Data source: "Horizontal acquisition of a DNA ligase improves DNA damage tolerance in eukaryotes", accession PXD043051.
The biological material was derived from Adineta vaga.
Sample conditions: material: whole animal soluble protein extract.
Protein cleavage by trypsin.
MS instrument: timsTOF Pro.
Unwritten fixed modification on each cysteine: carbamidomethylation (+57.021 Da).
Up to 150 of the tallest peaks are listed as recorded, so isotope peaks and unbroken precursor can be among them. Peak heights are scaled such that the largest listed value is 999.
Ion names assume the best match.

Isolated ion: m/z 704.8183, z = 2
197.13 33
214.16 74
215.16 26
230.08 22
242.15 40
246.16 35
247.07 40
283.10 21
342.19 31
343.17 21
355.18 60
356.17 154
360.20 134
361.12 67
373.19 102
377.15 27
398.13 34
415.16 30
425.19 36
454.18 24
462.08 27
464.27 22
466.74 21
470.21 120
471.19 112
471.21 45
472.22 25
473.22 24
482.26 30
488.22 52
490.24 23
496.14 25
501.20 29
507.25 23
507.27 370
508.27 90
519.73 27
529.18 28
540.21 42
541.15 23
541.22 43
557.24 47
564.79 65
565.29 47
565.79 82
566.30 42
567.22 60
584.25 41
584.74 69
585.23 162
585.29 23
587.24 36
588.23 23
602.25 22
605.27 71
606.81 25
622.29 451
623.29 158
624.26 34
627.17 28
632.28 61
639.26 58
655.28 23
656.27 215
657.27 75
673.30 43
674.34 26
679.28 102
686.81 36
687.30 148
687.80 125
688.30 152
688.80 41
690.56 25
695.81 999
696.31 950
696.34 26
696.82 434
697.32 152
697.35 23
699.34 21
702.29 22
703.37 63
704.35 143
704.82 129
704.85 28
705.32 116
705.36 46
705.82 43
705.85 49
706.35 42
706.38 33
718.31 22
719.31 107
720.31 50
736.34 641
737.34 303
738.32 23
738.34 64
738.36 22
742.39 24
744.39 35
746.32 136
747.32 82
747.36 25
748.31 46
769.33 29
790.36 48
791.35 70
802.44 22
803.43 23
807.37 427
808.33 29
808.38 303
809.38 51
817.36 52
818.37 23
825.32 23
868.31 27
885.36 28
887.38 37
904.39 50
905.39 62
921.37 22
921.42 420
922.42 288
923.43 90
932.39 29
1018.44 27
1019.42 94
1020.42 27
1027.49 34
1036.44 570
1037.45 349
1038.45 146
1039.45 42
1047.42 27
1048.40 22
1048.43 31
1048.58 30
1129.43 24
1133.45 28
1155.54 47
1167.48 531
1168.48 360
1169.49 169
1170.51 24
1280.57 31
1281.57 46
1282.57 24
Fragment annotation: 246.16 y2, 360.20 y3, 507.27 y4, 622.29 y5, 736.34 y6, 807.37 y7, 921.42 y8, 1036.44 y9, 1167.48 y10, 584.25 y10++, 1280.57 y11, 242.15 b2, 373.19 b3, 488.22 b4, 673.30 b6, 342.19 y3-H2O, 343.17 y3-NH3, 490.24 y4-NH3, 605.27 y5-NH3, 719.31 y6-NH3, 790.36 y7-NH3, 904.39 y8-NH3, 1018.44 y9-H2O, 1019.42 y9-NH3, 632.28 y11-NH3++, 355.18 b3-H2O, 356.17 b3-NH3, 470.21 b4-H2O, 471.19 b4-NH3, 585.23 b5-NH3, 655.28 b6-H2O, 656.27 b6-NH3, 769.33 b7-H2O, 214.16 a2, 695.81 precursor-H2O++, 704.82 precursor++, 230.08 internal DN, 247.07 internal MD, 361.12 internal MDN, 377.15 internal NDF, 215.16 a2 isotope, 471.21 b4-H2O isotope, 472.22 b4-H2O 2nd isotope, 508.27 y4 isotope, 623.29 y5 isotope, 657.27 b6-NH3 isotope, 696.31 precursor-H2O++ isotope, 696.82 precursor-H2O++ 2nd isotope, 697.32 precursor-H2O++ 3rd isotope, 705.32 precursor++ isotope, 705.82 precursor++ 2nd isotope, 720.31 y6-NH3 isotope, 737.34 y6 isotope, 738.34 y6 2nd isotope, 808.38 y7 isotope, 809.38 y7 2nd isotope, 922.42 y8 isotope, 923.43 y8 2nd isotope, 1020.42 y9-NH3 isotope, 1037.45 y9 isotope, 1038.45 y9 2nd isotope, 1039.45 y9 3rd isotope, 1168.48 y10 isotope, 1169.49 y10 2nd isotope, 1281.57 y11 isotope, 1282.57 y11 2nd isotope
What it could be:
* QLMDNANDFNAR [99%]
PTMs: none
Theoretical neutral mass: 1407.6201 Da
Matched intensity: 76%
Bond coverage: 10 of 11
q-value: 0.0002
Precursor neutral mass: 1407.622 Da